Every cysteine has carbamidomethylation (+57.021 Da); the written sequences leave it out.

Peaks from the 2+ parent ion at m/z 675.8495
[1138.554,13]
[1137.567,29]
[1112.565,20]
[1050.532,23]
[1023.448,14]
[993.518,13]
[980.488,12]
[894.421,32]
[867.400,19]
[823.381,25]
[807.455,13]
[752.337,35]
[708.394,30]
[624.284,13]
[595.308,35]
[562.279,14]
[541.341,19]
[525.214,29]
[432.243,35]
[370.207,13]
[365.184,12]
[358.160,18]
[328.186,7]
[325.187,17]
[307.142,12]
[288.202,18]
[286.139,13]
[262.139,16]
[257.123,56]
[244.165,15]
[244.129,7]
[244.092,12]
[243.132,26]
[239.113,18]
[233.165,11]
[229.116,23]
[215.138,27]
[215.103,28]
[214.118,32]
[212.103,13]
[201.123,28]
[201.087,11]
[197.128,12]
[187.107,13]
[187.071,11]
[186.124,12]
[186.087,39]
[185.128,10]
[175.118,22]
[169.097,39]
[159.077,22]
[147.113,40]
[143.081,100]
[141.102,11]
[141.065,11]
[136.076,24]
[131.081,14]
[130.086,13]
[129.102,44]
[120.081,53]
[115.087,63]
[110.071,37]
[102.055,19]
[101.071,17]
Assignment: AAASGGEVLYGLDK (prob. 99%)
Matched intensity: 39%; Bonds covered: 10 of 13; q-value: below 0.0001; From protein: Calponin-homology (CH) domain-containing protein (PANT1444_LOCUS6584, A0A7S0EBS0); Position in protein: 47-60; Species: Phaeocystis antarctica; Residues whose order the peaks leave open: G6-E7, G11-L12
Assigned peaks: 102.055 immonium E; 115.087 a2; 129.102 y1-H2O; 130.086 y1-NH3; 136.076 immonium Y; 143.081 b2; 147.113 y1; 186.124 a3; 214.118 b3; 244.092 GGE internal; 244.129 y2-H2O; 262.139 y2; 286.139 GEV internal; 432.243 y4; 595.308 y5; 708.394 y6; 807.455 y7; 993.518 y9; 1050.532 y10; 1137.567 y11

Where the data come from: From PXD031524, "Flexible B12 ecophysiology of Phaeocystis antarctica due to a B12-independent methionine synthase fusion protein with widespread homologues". This one is from Phaeocystis antarctica. The proteins were cleaved with trypsin. Mass spectrometer used: Q Exactive.